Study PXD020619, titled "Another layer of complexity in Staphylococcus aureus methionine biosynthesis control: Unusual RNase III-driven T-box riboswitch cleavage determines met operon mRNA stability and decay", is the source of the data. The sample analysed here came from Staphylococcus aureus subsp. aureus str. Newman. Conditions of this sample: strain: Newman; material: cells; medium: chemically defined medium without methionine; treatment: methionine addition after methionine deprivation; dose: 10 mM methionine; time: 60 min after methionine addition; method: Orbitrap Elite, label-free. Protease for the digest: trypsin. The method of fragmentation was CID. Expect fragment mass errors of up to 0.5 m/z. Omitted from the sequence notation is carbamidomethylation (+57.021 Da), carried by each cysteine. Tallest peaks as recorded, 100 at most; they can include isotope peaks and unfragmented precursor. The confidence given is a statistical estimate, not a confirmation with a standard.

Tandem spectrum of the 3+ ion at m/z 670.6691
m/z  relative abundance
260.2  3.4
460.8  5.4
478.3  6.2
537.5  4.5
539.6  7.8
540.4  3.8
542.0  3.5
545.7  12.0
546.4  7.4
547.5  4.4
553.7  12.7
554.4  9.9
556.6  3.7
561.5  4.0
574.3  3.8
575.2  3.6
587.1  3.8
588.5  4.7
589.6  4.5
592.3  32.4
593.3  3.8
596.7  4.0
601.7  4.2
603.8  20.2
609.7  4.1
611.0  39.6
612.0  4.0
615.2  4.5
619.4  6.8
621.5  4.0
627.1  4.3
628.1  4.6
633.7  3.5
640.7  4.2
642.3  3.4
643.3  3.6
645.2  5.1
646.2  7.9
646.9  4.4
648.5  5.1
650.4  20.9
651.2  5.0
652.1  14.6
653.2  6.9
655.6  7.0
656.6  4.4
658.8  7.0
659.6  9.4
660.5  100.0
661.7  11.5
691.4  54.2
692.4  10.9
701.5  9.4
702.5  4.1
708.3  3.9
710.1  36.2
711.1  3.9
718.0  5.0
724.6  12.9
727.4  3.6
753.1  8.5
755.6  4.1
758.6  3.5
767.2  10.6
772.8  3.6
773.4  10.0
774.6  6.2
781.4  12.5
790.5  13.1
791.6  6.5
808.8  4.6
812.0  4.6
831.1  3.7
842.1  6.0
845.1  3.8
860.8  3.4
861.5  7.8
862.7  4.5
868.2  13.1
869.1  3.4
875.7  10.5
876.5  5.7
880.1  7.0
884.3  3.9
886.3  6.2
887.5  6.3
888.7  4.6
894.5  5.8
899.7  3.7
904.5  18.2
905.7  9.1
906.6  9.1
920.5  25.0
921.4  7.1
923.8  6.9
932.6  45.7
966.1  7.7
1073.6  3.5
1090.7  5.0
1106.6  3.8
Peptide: RPDYIGAFWNVVNW[Oxidation]EK
Confidence: 0.90
Calculated mass: 2008.9795 Da | Explained intensity: 51% | Backbone bonds with an ion: 9 of 15 | Protein: Superoxide dismutase [Mn/Fe] 1 (sodA, P0A0J1) | Residues the ladder does not order: R1-A7
Peaks accounted for: b11 2+ (660.5) | y5 (691.4) | b15 2+ (932.6) | b10 2+ (611.0) | b12 2+ (710.1) | y4 (592.3) | b8 (920.5) | y7 (904.5) | b14 2+ (868.2) | y6 (790.5) | b9 2+ (553.7) | y8 2+ (545.7) | y5 isotope (692.4) | b13 2+ (767.2) | b7 (773.4) | b8 isotope (921.4) | y9 2+ (619.4) | y6 isotope (791.6) | y7-NH3 (887.5) | b7 isotope (774.6) | y3 (478.3) | y4 isotope (593.3) | y4-H2O (574.3) | b9 (1106.6)